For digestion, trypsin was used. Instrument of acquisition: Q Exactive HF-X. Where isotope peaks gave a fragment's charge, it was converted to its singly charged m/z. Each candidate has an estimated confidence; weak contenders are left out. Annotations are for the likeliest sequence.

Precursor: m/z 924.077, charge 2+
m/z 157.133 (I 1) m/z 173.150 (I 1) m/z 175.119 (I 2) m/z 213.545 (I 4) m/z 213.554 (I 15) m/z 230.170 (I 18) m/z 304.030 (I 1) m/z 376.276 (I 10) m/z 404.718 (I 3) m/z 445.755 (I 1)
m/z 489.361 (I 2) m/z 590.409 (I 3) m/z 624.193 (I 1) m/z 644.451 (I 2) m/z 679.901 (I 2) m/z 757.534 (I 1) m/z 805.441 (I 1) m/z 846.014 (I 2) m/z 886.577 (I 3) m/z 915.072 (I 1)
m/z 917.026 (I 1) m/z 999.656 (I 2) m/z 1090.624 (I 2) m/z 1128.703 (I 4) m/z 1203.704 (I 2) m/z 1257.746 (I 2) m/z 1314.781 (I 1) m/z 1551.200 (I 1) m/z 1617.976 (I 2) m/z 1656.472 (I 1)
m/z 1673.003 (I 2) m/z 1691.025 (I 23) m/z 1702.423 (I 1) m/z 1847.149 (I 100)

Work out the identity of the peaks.
1847.149 precursor, 230.170 whole tag, 376.276 y1, 1128.703 b6, 590.409 y3, 886.577 b4, 1257.746 b7, 644.451 b2, 1203.704 y8, 489.361 y2, 1090.624 y7, 999.656 b5, 679.901 b8++, 915.072 precursor-H2O++, 757.534 b3

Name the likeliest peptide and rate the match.
[+229.1629]-GK[+229.1629]IELEETIK[+229.1629]
Reliability: high
Close rivals: none

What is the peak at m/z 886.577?
The identity of the m/z 886.577 peak is b4: the first 4 residues (GKIE), charge 1+.

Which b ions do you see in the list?
b2, b3, b4, b5, b6, b7 and b8.